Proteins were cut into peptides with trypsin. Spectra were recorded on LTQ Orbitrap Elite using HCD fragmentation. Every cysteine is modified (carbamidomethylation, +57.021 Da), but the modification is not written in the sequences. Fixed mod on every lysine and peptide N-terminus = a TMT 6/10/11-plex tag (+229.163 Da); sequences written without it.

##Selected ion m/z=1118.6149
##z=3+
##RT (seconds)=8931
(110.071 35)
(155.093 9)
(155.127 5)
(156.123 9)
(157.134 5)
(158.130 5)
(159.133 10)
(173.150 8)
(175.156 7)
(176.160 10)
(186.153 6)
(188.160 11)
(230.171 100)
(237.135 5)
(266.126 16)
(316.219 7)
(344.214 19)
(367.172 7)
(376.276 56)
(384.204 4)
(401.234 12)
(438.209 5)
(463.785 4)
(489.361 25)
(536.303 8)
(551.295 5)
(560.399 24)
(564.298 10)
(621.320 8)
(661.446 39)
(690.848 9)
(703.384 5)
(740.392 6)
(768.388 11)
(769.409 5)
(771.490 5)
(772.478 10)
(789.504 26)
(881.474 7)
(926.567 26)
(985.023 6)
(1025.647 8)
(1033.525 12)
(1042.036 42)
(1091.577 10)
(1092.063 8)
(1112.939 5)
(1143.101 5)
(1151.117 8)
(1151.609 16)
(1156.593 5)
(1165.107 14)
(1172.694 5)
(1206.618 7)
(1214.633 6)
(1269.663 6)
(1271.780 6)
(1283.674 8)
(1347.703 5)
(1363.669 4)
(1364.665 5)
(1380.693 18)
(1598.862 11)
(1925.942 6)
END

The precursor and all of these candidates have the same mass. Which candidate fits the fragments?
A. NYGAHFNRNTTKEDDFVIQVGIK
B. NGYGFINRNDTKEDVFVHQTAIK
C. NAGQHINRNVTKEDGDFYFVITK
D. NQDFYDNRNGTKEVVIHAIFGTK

Answer: B
Matched b and y ion counts: 5 for A, 22 for B, 2 for C and 2 for D.

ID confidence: 99%
Peaks accounted for:
110.071,H immonium
230.171,cleaved tag
237.135,internal VH
266.126,internal HQ
316.219,a1
344.214,b1
367.172,internal HQT
376.276,y1
384.204,b2-NH3
401.234,b2
438.209,internal HQTA
463.785,y6^2
489.361,y2
536.303,a3
560.399,y3
564.298,b3
621.320,b4
661.446,y4
690.848,b10^2
703.384,internal DTKE
740.392,a5
768.388,b5
771.490,y5-H2O
772.478,y5-NH3
789.504,y5
881.474,b6
926.567,y6
1033.525,b14-NH3^2
1042.036,b14^2
1091.577,b15^2
1112.939,parent-NH3^3
1151.609,b8
1156.593,b16-NH3^2
1165.107,b16^2
1172.694,y8
1214.633,b17^2
1271.780,y9
1363.669,b10-NH3
1364.665,b10-NH3 isotope
1380.693,b10